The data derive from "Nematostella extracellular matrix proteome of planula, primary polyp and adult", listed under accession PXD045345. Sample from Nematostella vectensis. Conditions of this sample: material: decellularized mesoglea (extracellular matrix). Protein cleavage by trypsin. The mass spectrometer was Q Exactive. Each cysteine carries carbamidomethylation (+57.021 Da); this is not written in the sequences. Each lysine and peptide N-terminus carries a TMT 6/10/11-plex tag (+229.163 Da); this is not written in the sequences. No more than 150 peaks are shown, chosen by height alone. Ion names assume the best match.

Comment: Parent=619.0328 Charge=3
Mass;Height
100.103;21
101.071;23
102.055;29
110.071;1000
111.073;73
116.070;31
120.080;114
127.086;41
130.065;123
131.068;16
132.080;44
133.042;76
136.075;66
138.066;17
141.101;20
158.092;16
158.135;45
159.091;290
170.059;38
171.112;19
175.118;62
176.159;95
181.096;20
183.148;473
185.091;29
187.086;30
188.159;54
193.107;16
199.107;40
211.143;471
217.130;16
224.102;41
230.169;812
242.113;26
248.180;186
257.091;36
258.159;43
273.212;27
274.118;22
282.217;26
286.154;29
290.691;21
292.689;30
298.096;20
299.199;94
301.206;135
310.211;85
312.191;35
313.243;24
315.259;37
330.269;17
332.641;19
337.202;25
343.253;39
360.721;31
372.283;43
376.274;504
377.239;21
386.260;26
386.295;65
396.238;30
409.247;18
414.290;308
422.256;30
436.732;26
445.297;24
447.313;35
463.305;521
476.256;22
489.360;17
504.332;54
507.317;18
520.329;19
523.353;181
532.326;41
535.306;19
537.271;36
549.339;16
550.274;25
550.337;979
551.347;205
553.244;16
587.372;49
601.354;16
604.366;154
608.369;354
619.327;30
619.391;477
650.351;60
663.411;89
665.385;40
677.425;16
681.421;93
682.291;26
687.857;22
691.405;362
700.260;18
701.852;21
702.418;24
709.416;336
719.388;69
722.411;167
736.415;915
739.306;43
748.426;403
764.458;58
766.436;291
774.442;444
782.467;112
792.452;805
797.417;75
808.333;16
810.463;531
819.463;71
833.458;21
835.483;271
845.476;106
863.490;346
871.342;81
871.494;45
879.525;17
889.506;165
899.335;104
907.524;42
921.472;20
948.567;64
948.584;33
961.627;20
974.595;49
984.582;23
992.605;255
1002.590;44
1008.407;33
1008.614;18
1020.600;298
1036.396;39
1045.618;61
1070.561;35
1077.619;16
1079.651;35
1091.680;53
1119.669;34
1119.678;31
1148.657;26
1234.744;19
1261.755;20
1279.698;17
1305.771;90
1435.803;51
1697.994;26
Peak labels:
376.274 y1+
463.305 y2+
550.337 y3+
736.415 y4+
835.483 y5+
948.567 y6+
1045.618 y7+
301.206 b1+
414.290 b2+
551.347 b3+
608.369 b4+
709.416 b5+
810.463 b6+
907.524 b7+
1020.600 b8+
1119.669 b9+
445.297 y2-H2O+
532.326 y3-H2O+
719.388 y4-NH3+
691.405 b5-H2O+
792.452 b6-H2O+
889.506 b7-H2O+
1002.590 b8-H2O+
273.212 a1+
386.295 a2+
523.353 a3+
681.421 a5+
782.467 a6+
879.525 a7+
992.605 a8+
171.112 int TP-CO
181.096 int TP-H2O
183.148 int PL-CO
199.107 int TP
211.143 int PL
258.159 int VW-CO
274.118 int WS
286.154 int VW
310.211 int PLV
312.191 int TPL
110.071 H immonium
159.091 W immonium
230.169 cleaved tag
111.073 H immonium isotope
Putative peptide: ALHGTTPLVWSSK
Confidence in the match: near certain
Modified residues: only the fixed ones
Formula: C80[13C]8H141N19[15N]2O22
Bonds covered: 12 of 12
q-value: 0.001
Taxon: Nematostella vectensis